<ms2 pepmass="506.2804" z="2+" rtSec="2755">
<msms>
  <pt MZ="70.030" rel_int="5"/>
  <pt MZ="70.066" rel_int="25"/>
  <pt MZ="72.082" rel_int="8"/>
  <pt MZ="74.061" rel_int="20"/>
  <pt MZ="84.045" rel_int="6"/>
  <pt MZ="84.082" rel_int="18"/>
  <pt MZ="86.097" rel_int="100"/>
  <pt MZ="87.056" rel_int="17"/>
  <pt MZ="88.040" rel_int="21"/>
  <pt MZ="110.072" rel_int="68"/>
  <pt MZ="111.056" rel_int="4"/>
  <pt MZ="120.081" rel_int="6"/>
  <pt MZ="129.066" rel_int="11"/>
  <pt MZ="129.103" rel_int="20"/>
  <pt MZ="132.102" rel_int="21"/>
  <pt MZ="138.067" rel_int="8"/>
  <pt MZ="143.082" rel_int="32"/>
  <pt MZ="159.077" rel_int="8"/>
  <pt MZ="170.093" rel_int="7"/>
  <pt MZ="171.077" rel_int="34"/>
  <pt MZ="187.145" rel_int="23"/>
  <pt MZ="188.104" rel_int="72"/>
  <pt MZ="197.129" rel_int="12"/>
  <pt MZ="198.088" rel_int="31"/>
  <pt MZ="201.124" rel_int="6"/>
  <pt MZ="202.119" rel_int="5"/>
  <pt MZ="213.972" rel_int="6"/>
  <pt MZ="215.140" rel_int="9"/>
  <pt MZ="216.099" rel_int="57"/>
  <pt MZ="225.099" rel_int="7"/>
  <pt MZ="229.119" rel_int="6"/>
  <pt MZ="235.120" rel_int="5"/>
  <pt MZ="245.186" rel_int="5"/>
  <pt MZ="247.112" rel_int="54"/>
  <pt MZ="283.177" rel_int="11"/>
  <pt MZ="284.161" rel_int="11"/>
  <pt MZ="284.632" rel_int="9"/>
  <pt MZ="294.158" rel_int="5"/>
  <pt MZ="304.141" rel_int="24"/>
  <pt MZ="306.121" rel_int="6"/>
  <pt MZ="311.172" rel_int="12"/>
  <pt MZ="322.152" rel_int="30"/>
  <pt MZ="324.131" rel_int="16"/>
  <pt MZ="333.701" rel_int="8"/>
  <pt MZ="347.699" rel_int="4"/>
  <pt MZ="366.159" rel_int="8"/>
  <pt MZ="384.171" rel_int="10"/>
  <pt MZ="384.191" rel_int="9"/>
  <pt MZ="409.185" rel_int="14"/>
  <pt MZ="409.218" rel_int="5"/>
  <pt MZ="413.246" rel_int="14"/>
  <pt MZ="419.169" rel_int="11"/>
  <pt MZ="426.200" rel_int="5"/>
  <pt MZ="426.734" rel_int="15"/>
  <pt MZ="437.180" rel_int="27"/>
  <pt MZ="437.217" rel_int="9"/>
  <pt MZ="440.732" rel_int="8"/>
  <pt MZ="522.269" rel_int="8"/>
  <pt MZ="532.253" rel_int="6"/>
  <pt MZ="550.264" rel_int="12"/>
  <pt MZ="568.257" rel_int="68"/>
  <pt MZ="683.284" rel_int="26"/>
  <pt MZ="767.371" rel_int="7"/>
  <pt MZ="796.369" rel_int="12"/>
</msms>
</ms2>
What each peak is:
132.102  y1
245.186  y2
413.246  y7^2+
324.131  b3
437.217  b4
767.371  b7
384.191  b7^2+
440.732  b8^2+
306.121  b3-H2O
159.077  a2
409.218  a4
84.045  Imm-E-H2O
84.082  Imm-K-NH3
86.097  Imm-L/I
88.040  Imm-D
110.072  Imm-H
Matches:
1) GEHLKSDLL (very strong)
Modifications: none; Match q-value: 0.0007; Precursor neutral mass: 1010.546 Da; Order not fixed by the main ion series: G1-E2, K5-D7

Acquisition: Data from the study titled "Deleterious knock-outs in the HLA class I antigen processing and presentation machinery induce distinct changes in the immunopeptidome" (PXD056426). The biological material was derived from Homo sapiens. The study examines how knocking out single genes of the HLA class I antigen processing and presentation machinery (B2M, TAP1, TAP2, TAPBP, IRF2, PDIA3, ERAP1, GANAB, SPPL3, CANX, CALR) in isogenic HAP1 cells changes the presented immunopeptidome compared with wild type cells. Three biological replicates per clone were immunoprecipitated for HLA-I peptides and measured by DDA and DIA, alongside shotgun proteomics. The sample: strain: HAP1; material: cultured cells; extract: HLA class I immunopeptides (W6/32 immunoprecipitation). There was no protease digestion in this experiment. MS2 spectra: HCD, acquired on Q Exactive HF.